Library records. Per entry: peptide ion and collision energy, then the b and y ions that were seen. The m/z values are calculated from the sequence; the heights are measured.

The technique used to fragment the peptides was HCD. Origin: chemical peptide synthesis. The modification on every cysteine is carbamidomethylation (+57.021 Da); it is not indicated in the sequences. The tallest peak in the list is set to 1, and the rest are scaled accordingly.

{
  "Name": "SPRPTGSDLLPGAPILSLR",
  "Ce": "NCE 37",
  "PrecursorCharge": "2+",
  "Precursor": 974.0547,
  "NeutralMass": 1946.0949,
  "mzs": [175.119,185.092,288.203,341.193,375.235,488.319,539.294,589.812,625.330,698.456,798.374,830.457,882.012,886.999,911.458,923.567,930.539,1024.542,1036.651,1178.616,1249.654,1264.762,1351.794,1408.816,1459.790,1509.864,1572.874,1606.916],
  "intensities": [0.750,0.080,0.086,0.577,0.079,0.085,0.039,0.047,0.082,0.231,0.930,0.053,0.174,0.038,0.204,1.000,0.096,0.556,0.166,0.077,0.315,0.097,0.048,0.077,0.065,0.053,0.051,0.500],
  "assignment": ["y1","b2","y2","b3","y3","y4","b5","b12^2","b13^2","y6","b8","b17^2","y17^2","b18^2","b9","y9","y18^2","b10","y10","b12","b13","y12","y13","y14","b15","y15","b16","y16"]
}

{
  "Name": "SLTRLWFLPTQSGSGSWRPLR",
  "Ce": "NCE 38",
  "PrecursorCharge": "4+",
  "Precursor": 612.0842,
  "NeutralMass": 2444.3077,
  "mzs": [175.119,201.123,385.256,458.272,476.916,508.275,551.791,571.356,615.821,666.344,714.871,749.071,757.436,771.413,871.490,904.504,1017.588],
  "intensities": [0.284,0.126,0.169,0.100,0.090,0.132,0.328,0.067,0.399,0.498,1.000,0.056,0.260,0.047,0.036,0.528,0.206],
  "assignment": ["y1","b2","y3","b4","y13^3","y9^2","y10^2","b5","y11^2","y12^2","y13^2","y19^3","b6","y14^2","y7","b7","b8"]
}

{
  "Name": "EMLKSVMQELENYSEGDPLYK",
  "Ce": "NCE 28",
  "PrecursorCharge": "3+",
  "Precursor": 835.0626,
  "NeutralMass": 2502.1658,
  "mzs": [147.113,261.090,310.176,374.174,423.260,474.238,520.313,536.253,538.759,589.301,593.275,595.301,635.340,659.823,688.370,692.361,714.338,716.844,798.376,819.410,821.404,908.436,947.469,1071.499,1076.511,1122.049,1185.542,1187.569,1189.596,1314.585,1318.638,1427.669,1432.681,1556.712],
  "intensities": [0.103,0.136,0.213,0.030,0.019,0.063,0.840,0.036,0.209,0.026,0.027,0.132,0.064,0.092,0.086,0.405,0.030,0.057,0.266,0.149,0.364,1.000,0.113,0.271,0.292,0.026,0.326,0.066,0.106,0.196,0.105,0.045,0.051,0.027],
  "assignment": ["y1","b2","y2","b3","y3","b8^2","y4","y9^2","b9^2","b5","y10^2","b10^2","y5","b11^2","b6","y6","y12^2","b12^2","b13^2","b7","y7","y8","b8","y9","b9","y19^2","y10","y20^2","b10","y11","b11","y12","b12","y13"]
}